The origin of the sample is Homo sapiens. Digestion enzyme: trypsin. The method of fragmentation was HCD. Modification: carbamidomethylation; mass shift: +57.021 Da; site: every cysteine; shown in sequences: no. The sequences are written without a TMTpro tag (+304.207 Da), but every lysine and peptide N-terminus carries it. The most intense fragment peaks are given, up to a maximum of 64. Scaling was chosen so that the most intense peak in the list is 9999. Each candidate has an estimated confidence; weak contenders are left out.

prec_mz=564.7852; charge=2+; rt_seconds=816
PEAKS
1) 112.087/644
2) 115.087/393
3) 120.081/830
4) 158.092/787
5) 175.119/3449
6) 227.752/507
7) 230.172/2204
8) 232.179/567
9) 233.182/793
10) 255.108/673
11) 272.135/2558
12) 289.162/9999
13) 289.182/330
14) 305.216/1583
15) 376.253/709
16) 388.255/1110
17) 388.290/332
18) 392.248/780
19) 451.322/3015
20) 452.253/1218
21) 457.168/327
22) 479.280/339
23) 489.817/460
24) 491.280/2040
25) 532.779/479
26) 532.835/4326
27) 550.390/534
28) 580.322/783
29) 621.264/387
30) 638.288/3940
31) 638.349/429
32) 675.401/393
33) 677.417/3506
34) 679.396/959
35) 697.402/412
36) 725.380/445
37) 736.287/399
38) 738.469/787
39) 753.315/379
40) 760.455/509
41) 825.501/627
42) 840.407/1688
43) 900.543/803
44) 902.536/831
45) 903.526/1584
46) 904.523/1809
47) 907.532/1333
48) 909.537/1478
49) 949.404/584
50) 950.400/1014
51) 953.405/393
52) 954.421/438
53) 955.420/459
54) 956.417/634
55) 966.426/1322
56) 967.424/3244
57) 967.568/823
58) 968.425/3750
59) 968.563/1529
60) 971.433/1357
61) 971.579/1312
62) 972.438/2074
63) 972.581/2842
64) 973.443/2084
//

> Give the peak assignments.
112.087 is immonium R-NH3, 120.081 is immonium F, 158.092 is y1-NH3, 175.119 is y1, 272.135 is y2-NH3, 289.162 is y2, 305.216 is whole tag, 376.253 is b1, 491.280 is b2, 621.264 is y5-NH3, 638.288 is y5, 638.349 is b3, 725.380 is b4, 736.287 is y6-NH3, 753.315 is y6, 840.407 is b5

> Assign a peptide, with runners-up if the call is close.
ADFSDNR
P(correct): 99%
Competing matches: none

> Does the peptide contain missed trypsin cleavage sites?
Zero.

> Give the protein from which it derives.
Beta-glucuronidase (GUSB, P08236), residues 49 to 55.

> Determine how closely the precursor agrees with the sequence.
Calc. m/z 564.7839, error +2.4 ppm.

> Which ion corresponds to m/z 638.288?
m/z 638.288 is y5: the last 5 residues (FSDNR), charge 1+.